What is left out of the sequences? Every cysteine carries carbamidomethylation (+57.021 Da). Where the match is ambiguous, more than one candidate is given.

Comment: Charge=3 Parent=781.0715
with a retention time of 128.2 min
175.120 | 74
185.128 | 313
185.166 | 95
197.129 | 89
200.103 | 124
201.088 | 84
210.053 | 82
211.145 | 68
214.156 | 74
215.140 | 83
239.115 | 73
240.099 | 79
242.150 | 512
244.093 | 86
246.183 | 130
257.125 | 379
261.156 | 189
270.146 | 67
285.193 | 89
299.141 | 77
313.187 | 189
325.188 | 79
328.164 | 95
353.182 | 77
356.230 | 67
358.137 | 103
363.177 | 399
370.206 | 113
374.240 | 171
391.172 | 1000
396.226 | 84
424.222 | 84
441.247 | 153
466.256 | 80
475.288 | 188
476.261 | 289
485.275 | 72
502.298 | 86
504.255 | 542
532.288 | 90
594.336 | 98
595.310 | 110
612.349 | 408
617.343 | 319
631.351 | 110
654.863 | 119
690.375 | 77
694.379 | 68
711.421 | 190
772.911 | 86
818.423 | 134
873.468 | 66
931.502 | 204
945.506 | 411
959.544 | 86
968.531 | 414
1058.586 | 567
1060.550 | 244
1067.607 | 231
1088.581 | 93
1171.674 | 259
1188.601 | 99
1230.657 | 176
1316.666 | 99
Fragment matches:
mz,ion
261.156,y2
374.240,y3
475.288,y4
612.349,y5
711.421,y6
968.531,y8
1067.607,y9
1230.657,y10
185.128,b2
242.150,b3
313.187,b4
441.247,b5
356.230,y3-H2O
594.336,y5-H2O
476.261,y8-NH3^2
424.222,b5-NH3
214.156,a3
285.193,a4
257.125,GAQ internal
358.137,ENN internal
370.206,IGAQ internal
Peptide: AIGAQLAENNEYVWAVHTINK (confident, 99%)
Formula: C105H161N29O32; Theoretical neutral mass: 2340.1862 Da; Bonds covered: 12 of 20; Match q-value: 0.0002; Precursor neutral mass: 2340.193 Da

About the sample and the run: The study's record names Caenorhabditis elegans and Homo sapiens. Cleaved with trypsin. MS instrument: Q Exactive HF | fragmentation: HCD.